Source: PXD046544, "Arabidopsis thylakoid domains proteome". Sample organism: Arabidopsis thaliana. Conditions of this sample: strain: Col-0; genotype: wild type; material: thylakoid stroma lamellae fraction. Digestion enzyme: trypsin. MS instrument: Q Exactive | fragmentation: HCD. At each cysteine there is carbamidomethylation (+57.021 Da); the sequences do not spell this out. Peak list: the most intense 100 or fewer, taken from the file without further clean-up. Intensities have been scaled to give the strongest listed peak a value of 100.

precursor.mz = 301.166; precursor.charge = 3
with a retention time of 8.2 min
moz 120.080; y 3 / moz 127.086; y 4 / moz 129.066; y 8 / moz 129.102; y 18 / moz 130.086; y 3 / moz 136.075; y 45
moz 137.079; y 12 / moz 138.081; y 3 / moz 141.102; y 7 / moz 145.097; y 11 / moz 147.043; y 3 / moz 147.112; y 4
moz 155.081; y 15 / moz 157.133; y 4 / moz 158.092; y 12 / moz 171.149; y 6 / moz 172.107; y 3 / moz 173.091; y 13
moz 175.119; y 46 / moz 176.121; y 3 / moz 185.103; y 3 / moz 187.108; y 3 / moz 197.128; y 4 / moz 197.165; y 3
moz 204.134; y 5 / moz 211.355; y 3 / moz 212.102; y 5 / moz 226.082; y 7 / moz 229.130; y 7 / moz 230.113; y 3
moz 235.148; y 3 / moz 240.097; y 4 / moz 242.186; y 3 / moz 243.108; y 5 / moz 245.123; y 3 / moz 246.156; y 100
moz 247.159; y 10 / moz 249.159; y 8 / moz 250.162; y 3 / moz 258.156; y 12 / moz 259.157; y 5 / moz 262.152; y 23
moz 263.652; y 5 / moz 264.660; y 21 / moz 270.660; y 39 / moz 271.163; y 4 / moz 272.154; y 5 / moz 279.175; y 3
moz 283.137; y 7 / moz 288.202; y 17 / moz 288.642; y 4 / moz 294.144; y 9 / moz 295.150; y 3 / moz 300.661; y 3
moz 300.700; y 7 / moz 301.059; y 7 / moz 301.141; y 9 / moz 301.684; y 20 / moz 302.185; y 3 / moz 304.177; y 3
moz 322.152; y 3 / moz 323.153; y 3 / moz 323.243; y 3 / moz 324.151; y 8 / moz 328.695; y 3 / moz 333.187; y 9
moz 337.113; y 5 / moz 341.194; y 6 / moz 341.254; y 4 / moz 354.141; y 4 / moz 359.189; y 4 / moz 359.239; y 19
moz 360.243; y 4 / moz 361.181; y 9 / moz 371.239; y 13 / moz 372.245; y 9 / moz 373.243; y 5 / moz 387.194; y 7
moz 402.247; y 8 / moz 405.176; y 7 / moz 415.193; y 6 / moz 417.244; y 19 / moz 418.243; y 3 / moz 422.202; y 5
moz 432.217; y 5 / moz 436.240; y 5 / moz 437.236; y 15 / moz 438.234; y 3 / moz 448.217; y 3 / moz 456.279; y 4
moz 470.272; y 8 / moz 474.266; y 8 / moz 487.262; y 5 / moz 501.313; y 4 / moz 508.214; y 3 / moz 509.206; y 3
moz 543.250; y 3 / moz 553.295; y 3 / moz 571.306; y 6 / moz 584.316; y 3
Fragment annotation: y1 175.119, y2 246.156, y3 359.239, b2 173.091, b4 415.193, b5 543.250, y1-NH3 158.092, y2-NH3 229.130, y4-NH3 470.272, y5-NH3 584.316, b2-H2O 155.081, b3-H2O 283.137, a2 145.097, y1 13C 176.121, y2 13C 247.159, y3 13C 360.243
Candidates, best first:
* ATQNQLAR [98%]
Calculated monoisotopic mass: 900.4777 Da; Cleavages seen: 5 of 7; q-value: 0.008; Protein: ATP synthase subunit alpha, chloroplastic (atpA, P56757)